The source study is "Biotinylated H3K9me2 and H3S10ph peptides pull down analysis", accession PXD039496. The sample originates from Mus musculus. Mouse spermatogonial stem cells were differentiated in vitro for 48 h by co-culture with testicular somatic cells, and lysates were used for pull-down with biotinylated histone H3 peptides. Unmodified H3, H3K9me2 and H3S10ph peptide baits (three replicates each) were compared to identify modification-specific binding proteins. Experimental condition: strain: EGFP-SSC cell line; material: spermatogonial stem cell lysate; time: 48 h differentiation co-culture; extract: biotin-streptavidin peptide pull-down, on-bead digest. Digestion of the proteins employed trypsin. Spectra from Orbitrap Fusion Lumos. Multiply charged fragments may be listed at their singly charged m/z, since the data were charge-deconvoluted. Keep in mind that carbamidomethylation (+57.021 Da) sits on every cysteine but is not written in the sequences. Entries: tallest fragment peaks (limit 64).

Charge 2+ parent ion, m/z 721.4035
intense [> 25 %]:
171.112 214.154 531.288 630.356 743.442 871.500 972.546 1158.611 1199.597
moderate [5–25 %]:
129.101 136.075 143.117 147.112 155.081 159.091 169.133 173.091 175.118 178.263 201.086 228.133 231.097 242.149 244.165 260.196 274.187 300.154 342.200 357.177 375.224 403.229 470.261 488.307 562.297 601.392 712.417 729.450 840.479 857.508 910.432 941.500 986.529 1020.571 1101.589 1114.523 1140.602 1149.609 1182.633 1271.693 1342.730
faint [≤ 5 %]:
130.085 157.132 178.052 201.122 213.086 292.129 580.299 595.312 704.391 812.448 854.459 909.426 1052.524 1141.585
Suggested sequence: VALGETQLVQEVR
Confidence: very strong, 99%
Close rivals: none in contention
PTMs: none
Formula: C62H108N18O21
Precursor error: -0.8 ppm
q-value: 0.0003
Source protein: Probable RNA-binding protein 19 (Rbm19, Q8R3C6)
Location: 549-561
Taxon: Mus musculus
Stretches of unproven order: none
Fragment assignments:
ion	m/z
y1+	175.118
y2+	274.187
y3+	403.229
y4+	531.288
y5+	630.356
y6+	743.442
y7+	871.500
y8+	972.546
y9+	1101.589
y10+	1158.611
y11+	1271.693
y12+	1342.730
b2+	171.112
b5+	470.261
b8+	812.448
y10-H2O+	1140.602
y10-NH3+	1141.585
a2+	143.117
ET-H2O internal	213.086
QL-CO internal	214.154
VQ internal	228.133
ET internal	231.097
QL internal	242.149
LGE internal	300.154
VQE internal	357.177